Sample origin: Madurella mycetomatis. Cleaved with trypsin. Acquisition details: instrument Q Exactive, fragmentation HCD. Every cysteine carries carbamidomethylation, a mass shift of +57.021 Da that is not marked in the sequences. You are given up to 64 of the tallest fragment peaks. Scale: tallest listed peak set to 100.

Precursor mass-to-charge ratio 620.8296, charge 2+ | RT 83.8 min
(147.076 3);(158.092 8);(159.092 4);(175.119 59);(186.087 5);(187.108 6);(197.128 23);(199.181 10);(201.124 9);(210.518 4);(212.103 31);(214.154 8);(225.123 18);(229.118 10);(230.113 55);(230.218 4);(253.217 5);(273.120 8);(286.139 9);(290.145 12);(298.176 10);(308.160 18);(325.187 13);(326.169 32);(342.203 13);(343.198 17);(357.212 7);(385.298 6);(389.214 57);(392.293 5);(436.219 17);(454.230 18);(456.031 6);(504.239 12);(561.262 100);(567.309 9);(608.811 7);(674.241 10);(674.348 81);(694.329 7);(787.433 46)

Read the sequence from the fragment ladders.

A neutral mass of 1239.645 Da follows from the precursor at m/z 620.8296 with charge 2+.

The y ions, taken from the C-terminus, build up from water plus a proton (19.018):
y1 175.119: +156.101 = R
y2 290.145: +115.026 = D
y3 389.214: +99.069 = V
y4 504.239: +115.025 = D
y5 561.262: +57.023 = G
y6 674.348: +113.086 = L/I
y7 787.433: +113.085 = L/I
From the last y ion up to MH+: 453.22 = a stretch that the mass alone does not identify

Take a proton (1.007) as the start and read the b series from the N-terminus:
b(n) 225.123: +224.116 = a stretch that the mass alone does not identify
b(n) 326.169: +101.046 = T
b(n) 454.230: +128.061 = Q
b(n) 567.309: +113.079 = L/I

Combined: <224.116>TQLLGDVDR. These steps give only the mass of each gap. I and L are not distinguished.

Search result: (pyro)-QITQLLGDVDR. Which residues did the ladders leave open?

224.116 = (pyro)-QI (calculated 224.116)
Peptide mass: 1239.646 Da (calculated).

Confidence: high
Ion assignments: y1-NH3 158.09; y1 175.12; a2 197.13; TQ-H2O internal 212.10; b2 225.12; TQ internal 230.11; y2-NH3 273.12; LGD internal 286.14; y2 290.15; a3 298.18; b3-H2O 308.16; ITQ-H2O internal 325.19; b3 326.17; ITQ internal 343.20; y3 389.21; b4-H2O 436.22; b4 454.23; y4 504.24; y5 561.26; b5 567.31; y6 674.35; y7 787.43